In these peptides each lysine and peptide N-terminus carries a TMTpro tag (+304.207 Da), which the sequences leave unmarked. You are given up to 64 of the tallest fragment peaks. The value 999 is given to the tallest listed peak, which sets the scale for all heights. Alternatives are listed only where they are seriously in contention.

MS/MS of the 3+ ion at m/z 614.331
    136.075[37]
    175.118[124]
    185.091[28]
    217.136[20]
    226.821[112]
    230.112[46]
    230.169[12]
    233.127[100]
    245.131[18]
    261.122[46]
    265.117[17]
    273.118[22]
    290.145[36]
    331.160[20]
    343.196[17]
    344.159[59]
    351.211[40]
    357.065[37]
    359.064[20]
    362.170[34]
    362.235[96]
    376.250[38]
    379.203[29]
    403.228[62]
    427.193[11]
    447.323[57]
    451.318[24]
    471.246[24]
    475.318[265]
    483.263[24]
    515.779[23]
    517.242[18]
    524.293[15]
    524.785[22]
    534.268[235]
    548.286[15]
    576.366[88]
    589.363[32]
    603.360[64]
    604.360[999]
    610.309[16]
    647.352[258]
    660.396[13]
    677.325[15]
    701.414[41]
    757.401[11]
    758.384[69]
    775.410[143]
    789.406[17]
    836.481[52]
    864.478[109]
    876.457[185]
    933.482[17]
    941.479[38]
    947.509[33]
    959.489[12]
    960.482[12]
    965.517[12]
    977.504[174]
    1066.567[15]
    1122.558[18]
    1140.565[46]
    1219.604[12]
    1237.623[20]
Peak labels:
  175.118 y1
  290.145 y2
  403.228 y3
  534.268 y4
  647.352 y5
  775.410 y6
  876.457 y7
  977.504 y8
  1140.565 y9
  1237.623 y10
  362.235 b1
  475.318 b2
  604.360 b3
  701.414 b4
  864.478 b5
  965.517 b6
  1066.567 b7
  273.118 y2-NH3
  517.242 y4-NH3
  757.401 y6-H2O
  758.384 y6-NH3
  379.203 y6-H2O^2
  959.489 y8-H2O
  960.482 y8-NH3
  1122.558 y9-H2O
  1219.604 y10-H2O
  610.309 y10-H2O^2
  947.509 b6-H2O
  447.323 a2
  576.366 a3
  836.481 a5
  217.136 int IM-CO
  230.112 int TQ
  233.127 int PY-CO
  245.131 int IM
  261.122 int PY
  265.117 int YT
  331.160 int TTQ
  343.196 int TQI
  344.159 int PYT-H2O
  362.170 int PYT
  136.075 Imm-Y
Proposed sequence: GLEPYTTQIMIDR [0.99]
Theoretical neutral mass: 1839.9725 Da | Bonds covered: 12 of 12 | Source protein: Adventurous gliding motility protein U (agmU, Q6MMZ1) | Residues the ladder does not order: none

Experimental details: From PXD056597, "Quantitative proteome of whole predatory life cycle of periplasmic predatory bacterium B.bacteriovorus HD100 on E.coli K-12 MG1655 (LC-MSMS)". Derived from Bdellovibrio bacteriovorus HD100. The sample: strain: HD100 and K-12 MG1655; material: cell pellet; genotype: wild type; medium: Ca/HEPES buffer. Cleaved with trypsin. The instrument used was Orbitrap Fusion Lumos.